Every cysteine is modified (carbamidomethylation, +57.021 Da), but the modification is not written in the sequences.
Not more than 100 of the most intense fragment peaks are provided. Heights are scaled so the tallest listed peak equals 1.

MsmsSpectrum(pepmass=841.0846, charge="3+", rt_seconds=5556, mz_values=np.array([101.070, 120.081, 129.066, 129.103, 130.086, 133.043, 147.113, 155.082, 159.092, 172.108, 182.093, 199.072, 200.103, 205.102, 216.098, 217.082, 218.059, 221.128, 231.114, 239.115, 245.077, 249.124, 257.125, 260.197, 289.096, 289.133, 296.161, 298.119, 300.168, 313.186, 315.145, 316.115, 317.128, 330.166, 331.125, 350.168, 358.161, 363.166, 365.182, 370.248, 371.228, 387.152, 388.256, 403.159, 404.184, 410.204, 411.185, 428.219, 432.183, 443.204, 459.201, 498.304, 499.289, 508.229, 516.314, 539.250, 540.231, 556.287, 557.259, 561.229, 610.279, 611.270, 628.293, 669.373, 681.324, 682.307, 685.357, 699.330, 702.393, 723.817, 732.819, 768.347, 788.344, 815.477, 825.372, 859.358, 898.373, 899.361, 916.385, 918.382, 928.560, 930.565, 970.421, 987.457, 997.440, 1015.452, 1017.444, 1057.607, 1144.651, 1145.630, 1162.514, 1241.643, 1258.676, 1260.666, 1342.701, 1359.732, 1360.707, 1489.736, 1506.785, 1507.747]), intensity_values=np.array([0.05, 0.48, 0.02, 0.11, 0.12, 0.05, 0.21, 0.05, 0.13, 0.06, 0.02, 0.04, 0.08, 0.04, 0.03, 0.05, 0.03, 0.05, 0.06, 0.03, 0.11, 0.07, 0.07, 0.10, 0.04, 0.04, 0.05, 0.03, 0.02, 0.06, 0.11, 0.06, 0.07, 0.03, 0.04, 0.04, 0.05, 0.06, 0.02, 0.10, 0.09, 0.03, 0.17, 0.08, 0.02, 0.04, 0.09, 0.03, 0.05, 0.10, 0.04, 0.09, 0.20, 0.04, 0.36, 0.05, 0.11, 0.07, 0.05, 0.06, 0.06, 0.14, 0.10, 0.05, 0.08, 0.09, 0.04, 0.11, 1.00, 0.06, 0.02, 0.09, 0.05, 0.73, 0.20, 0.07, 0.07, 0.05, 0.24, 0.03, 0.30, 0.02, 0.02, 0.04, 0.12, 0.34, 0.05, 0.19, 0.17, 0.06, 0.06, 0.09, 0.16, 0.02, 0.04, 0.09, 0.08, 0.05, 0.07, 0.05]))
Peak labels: 147.113 (y1 +K), 260.197 (y2 +I), 388.256 (y3 +Q), 516.314 (y4 +Q), 702.393 (y5 +W), 815.477 (y6 +L), 928.560 (y7 +I), 1057.607 (y8 +E), 1144.651 (y9 +S), 1258.676 (y10 +N), 1359.732 (y11 +T), 1506.785 (y12 +F), 200.103 (b2 +QA), 313.186 (b3 +L), 428.219 (b4 +D), 557.259 (b5 +E), 628.293 (b6 +A), 699.330 (b7 +A), 859.358 (b8 +C), 916.385 (b9 +G), 1015.452 (b10 +V), 1162.514 (b11 +F), 129.103 (y1-H2O), 130.086 (y1-NH3), 370.248 (y3-H2O), 371.228 (y3-NH3), 498.304 (y4-H2O), 499.289 (y4-NH3), 685.357 (y5-NH3), 1241.643 (y10-NH3), 1342.701 (y11-NH3), 182.093 (b2-H2O), 296.161 (b3-NH3), 410.204 (b4-H2O), 411.185 (b4-NH3), 539.250 (b5-H2O), 540.231 (b5-NH3), 610.279 (b6-H2O), 611.270 (b6-NH3), 681.324 (b7-H2O), 682.307 (b7-NH3), 898.373 (b9-H2O), 899.361 (b9-NH3), 997.440 (b10-H2O), 101.070 (a1), 172.108 (a2), 987.457 (a10), 199.072 (int. SE-H2O), 216.098 (int. TN), 217.082 (int. SE), 218.059 (int. CG), 221.128 (int. FT-CO), 231.114 (int. FT-H2O), 245.077 (int. DE), 249.124 (int. FT), 257.125 (int. QQ), 289.096 (int. ACG), 300.168 (int. LW), 315.145 (int. WQ), 316.115 (int. DEA), 317.128 (int. CGV), 330.166 (int. SEI), 331.125 (int. NSE), 358.161 (int. LDE), 363.166 (int. FTN), 387.152 (int. DEAA), 443.204 (int. WQQ), 556.287 (int. LWQQ), 120.081 (imm(F)), 133.043 (imm(C(cam))), 159.092 (imm(W))
Possible sequences:
  QALDEAACGVFTNSEILWQQIK	0.99
Modifications: only the fixed ones; Formula: C111H173N29O36S; Calculated monoisotopic mass: 2520.2319 Da; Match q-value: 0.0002; Protein match: Cytosol aminopeptidase (S-Lap2, Q9VSM7); Taxon: Drosophila melanogaster; Neutral mass: 2520.232 Da; Order taken from the database: Q1-A2

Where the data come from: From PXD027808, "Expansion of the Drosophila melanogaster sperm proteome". The sample was obtained from Drosophila melanogaster. Experimental condition: strain: w1118; material: sperm from seminal vesicles; time: 7 days old; medium: cornmeal medium. Protein cleavage by trypsin. The instrument in this experiment was Q Exactive.